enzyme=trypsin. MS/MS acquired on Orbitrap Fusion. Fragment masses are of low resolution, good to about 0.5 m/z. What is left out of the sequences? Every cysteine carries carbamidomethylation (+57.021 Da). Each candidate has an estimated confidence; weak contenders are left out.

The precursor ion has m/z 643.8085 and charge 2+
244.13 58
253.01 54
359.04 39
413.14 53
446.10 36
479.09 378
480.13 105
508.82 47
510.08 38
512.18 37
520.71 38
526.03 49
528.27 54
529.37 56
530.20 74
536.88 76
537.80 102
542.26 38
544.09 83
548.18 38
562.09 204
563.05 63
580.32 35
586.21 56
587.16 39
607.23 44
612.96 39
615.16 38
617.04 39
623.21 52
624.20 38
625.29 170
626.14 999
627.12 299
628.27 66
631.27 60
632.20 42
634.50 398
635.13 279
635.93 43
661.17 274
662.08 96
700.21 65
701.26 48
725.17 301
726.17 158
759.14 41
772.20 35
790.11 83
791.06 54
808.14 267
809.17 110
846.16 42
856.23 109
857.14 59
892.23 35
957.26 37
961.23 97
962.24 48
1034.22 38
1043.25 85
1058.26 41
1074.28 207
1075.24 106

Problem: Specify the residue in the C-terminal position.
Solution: H (histidine).

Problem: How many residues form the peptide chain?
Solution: 11 residues in total.

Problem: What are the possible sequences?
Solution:
#1 LDTTMVFPEPH (confident, 99%)

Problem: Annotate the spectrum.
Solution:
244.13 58 unassigned
253.01 54 y2
359.04 39 unassigned
413.14 53 b4-H2O
446.10 36 unassigned
479.09 378 y4
480.13 105 y4 13C
508.82 47 unassigned
510.08 38 unassigned
512.18 37 unassigned
520.71 38 unassigned
526.03 49 unassigned
528.27 54 unassigned
529.37 56 unassigned
530.20 74 unassigned
536.88 76 unassigned
537.80 102 unassigned
542.26 38 unassigned
544.09 83 b5-H2O
548.18 38 unassigned
562.09 204 b5
563.05 63 b5 13C
580.32 35 unassigned
586.21 56 unassigned
587.16 39 unassigned
607.23 44 unassigned
612.96 39 unassigned
615.16 38 unassigned
617.04 39 unassigned
623.21 52 unassigned
624.20 38 unassigned
625.29 170 unassigned
626.14 999 y5
627.12 299 y5 13C
628.27 66 unassigned
631.27 60 unassigned
632.20 42 unassigned
634.50 398 precursor-H2O++
635.13 279 unassigned
635.93 43 unassigned
661.17 274 b6
662.08 96 b6 13C
700.21 65 unassigned
701.26 48 unassigned
725.17 301 y6
726.17 158 y6 13C
759.14 41 unassigned
772.20 35 unassigned
790.11 83 unassigned
791.06 54 unassigned
808.14 267 b7
809.17 110 b7 13C
846.16 42 unassigned
856.23 109 y7
857.14 59 y7 13C
892.23 35 unassigned
957.26 37 y8
961.23 97 unassigned
962.24 48 unassigned
1034.22 38 unassigned
1043.25 85 unassigned
1058.26 41 y9
1074.28 207 unassigned
1075.24 106 unassigned